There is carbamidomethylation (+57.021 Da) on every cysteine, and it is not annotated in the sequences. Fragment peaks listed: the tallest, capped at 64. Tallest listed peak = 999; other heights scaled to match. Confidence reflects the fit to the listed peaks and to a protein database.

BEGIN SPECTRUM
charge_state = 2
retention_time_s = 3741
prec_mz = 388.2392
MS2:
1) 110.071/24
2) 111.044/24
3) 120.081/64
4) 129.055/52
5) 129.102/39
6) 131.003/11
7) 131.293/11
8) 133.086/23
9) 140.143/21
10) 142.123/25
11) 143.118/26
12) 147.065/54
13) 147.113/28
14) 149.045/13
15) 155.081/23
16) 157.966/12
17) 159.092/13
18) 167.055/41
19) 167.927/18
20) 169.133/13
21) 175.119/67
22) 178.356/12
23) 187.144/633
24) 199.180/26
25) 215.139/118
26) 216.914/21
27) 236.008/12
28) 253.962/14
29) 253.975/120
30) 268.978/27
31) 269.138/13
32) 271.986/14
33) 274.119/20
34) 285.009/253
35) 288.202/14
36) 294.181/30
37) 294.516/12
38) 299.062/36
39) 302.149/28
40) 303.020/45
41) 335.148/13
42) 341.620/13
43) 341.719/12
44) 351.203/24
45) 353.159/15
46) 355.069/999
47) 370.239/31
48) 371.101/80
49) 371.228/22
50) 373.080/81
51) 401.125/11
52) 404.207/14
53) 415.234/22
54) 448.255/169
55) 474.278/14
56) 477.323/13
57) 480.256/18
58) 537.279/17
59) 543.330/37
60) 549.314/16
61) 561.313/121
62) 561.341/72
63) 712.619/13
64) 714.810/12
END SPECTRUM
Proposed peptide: TILPGFK
Certainty: 98%
PTMs: none
Chemical formula: C38H62N8O9
Precursor error: -0.2 ppm
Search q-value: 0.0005
Precursor neutral mass: 774.464 Da
Assigned peaks: 147.113 (y1), 294.181 (y2), 351.203 (y3), 448.255 (y4), 561.341 (y5), 215.139 (b2), 129.102 (y1-H2O), 187.144 (a2), 302.149 (internal PGF), 415.234 (internal LPGF), 120.081 (immonium F)

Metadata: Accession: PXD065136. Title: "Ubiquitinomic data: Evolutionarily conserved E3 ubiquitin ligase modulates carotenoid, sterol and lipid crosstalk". The origin of the sample is Phaffia rhodozyma. The study asks how the E3 ubiquitin ligase PTR1 regulates carotenoid, sterol and lipid metabolism in the astaxanthin-producing yeast Xanthophyllomyces dendrorhous. Ubiquitinated peptides from wild-type strain CBS 6938 cells were compared with those from a PTR1-disrupted mutant. Experimental condition: strain: CBS 6938; material: cells; time: 12 h culture; extract: K-ε-GG ubiquitin remnant peptide enrichment. The proteins had been digested by trypsin. Precursors were fragmented using HCD; instrument: Q Exactive HF-X.